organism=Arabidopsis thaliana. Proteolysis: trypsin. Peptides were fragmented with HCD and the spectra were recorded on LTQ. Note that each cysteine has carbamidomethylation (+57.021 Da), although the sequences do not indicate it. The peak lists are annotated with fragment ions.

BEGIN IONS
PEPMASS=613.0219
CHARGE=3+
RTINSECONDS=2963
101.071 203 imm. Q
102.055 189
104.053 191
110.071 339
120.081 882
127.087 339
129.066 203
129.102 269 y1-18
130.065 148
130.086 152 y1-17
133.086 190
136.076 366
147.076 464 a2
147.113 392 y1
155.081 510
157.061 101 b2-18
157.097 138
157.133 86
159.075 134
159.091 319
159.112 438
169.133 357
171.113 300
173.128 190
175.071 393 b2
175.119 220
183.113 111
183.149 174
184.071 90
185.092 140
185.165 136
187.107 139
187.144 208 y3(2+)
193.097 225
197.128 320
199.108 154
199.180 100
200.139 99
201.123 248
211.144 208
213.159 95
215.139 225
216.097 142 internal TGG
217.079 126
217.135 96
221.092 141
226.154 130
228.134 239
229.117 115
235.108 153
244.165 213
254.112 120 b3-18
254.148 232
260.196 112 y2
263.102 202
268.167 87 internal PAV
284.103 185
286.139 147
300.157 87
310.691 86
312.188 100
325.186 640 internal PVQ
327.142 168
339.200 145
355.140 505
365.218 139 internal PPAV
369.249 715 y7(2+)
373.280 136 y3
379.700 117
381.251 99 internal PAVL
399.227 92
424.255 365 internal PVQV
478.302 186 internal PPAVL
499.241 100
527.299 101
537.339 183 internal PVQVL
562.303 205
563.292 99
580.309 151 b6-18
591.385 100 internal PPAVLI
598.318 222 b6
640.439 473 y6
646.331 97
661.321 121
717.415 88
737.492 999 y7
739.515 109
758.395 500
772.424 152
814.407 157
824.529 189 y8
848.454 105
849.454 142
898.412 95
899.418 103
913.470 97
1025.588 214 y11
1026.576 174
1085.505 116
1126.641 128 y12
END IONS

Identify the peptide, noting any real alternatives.
SSPVQVLTGGSSPPAVLIK
Confidence: 0.99
Other possibilities: none in contention

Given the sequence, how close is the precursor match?
Calc. m/z 613.0192, error +4.5 ppm.